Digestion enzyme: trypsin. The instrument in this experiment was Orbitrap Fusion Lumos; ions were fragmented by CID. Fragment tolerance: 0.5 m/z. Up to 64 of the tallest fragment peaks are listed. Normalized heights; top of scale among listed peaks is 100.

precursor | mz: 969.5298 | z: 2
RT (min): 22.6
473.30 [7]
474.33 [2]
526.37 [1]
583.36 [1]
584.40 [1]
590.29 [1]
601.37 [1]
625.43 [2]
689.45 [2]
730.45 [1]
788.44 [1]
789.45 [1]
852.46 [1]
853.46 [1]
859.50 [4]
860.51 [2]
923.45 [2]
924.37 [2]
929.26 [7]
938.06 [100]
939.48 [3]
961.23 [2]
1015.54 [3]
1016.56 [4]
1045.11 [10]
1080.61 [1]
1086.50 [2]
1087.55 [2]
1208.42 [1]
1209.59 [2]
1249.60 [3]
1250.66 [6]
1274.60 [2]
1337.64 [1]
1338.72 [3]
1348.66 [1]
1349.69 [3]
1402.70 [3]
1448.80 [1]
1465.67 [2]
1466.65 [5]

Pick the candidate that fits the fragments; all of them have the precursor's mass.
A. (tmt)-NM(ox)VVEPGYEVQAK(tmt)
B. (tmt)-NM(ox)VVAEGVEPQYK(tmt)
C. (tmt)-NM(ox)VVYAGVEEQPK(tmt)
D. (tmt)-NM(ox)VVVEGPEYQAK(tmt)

Answer: C
Matches among the b and y ions: 5 for A, 6 for B, 16 for C and 6 for D.

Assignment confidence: 99%
Marked peaks: 601.37 -> y3 +QPK(tmt), 730.45 -> y4 +E, 859.50 -> y5 +E, 1015.54 -> y7 +GV, 1086.50 -> y8 +A, 1249.60 -> y9 +Y, 923.45 -> b6, 1337.64 -> b10, 1465.67 -> b11 +Q, 860.51 -> y5 M+1